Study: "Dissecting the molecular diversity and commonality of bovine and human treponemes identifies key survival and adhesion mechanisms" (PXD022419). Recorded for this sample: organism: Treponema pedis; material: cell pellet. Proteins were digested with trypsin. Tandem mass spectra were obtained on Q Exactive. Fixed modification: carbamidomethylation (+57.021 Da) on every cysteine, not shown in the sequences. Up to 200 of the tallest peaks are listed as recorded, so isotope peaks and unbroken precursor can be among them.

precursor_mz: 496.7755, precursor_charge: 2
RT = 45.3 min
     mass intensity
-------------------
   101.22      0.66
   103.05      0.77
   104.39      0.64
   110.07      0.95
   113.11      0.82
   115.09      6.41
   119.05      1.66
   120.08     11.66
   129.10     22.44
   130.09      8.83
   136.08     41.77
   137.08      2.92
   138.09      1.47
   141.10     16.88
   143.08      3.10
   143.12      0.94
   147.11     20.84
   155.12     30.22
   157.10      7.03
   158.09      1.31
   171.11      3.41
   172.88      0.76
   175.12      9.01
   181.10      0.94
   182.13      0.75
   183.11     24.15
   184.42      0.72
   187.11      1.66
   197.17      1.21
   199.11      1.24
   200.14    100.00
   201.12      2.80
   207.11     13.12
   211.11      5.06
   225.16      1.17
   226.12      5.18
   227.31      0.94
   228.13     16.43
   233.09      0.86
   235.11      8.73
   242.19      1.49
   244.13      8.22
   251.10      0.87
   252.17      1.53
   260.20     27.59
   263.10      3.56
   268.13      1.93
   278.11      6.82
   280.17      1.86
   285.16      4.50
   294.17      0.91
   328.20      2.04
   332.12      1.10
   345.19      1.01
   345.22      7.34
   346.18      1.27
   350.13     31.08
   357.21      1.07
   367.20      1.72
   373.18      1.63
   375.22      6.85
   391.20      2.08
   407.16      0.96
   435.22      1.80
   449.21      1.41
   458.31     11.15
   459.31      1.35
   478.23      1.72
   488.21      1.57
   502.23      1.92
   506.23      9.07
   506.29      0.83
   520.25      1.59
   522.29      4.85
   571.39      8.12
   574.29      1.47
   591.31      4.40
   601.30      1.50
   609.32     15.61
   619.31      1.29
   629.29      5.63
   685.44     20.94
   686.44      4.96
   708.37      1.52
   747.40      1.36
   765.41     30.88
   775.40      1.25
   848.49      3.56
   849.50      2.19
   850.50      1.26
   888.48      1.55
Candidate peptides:
1) NIGVSFDIK, 0.99
Calculated mass: 991.5338 Da
Mass error: +2.6 ppm
Intensity explained: 59%
Bond coverage: 7 of 8
Source protein: Outer membrane protein beta-barrel domain-containing protein (TPE_2783, S5ZXK8)
Protein positions: 214-222
Marked peaks:
120.08 → F immonium
129.10 → y1-H2O
130.09 → y1-NH3
143.12 → int IG-CO
147.11 → y1
157.10 → int GV
171.11 → int IG
187.11 → int VS
200.14 → a2
207.11 → int SF-CO
211.11 → b2-NH3
226.12 → int GVS-H2O
228.13 → b2
235.11 → int SF
242.19 → y2-H2O
244.13 → int GVS
260.20 → y2
263.10 → int FD
268.13 → b3-NH3
285.16 → b3
332.12 → int SFD-H2O
350.13 → int SFD
357.21 → y3-H2O
367.20 → b4-NH3
375.22 → y3
391.20 → int GVSF
449.21 → int VSFD
522.29 → y4
591.31 → y5-H2O
601.30 → b6-NH3
609.32 → y5
747.40 → y7-H2O
765.41 → y7
Another precursor seems to contribute: AAYNLIGLR (2+), giving b2 143.08, y1 175.12, y3 345.22, y4 458.31, y5 571.39, y6 685.44